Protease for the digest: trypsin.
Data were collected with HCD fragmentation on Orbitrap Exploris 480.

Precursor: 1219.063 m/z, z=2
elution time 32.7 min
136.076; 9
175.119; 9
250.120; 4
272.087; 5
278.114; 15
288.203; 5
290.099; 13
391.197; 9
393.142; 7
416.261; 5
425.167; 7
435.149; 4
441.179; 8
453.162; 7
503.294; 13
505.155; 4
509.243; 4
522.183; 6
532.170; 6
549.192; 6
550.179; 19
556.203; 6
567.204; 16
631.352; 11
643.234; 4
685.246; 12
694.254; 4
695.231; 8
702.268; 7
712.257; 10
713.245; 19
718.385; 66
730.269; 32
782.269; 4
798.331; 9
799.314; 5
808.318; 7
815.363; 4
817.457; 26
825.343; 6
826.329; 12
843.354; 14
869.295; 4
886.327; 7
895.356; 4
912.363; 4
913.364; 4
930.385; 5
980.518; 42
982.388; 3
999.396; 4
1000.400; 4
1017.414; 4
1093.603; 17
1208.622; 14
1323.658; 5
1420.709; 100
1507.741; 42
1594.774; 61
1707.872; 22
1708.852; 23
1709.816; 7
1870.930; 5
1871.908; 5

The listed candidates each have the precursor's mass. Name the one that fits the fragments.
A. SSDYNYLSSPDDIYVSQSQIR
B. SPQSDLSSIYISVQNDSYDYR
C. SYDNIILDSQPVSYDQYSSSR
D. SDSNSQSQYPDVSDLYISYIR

SSDYNYLSSPDDIYVSQSQIR, listed as A. Matches (b and y ions) = 22 for A, 1 for B, 1 for C and 3 for D.

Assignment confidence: 99%
Identified fragments: y1+ 175.12; y2+ 288.20; y3+ 416.26; y4+ 503.29; y5+ 631.35; y6+ 718.39; y7+ 817.46; y8+ 980.52; y9+ 1093.60; y10+ 1208.62; y11+ 1323.66; y12+ 1420.71; y13+ 1507.74; y14+ 1594.77; y16+ 1870.93; b3+ 290.10; b4+ 453.16; b5+ 567.20; b6+ 730.27; b7+ 843.35; b8+ 930.39; b9+ 1017.41; b3-H2O+ 272.09; b4-H2O+ 435.15; b5-H2O+ 549.19; b5-NH3+ 550.18; b6-H2O+ 712.26; b6-NH3+ 713.25; b7-H2O+ 825.34; b7-NH3+ 826.33; b8-NH3+ 913.36; b9-NH3+ 1000.40; a4+ 425.17; a7+ 815.36; internal YN-CO 250.12; internal YN 278.11; internal NYL 391.20; internal DYN 393.14; internal YNY 441.18; internal DYNY 556.20; Imm-Y 136.08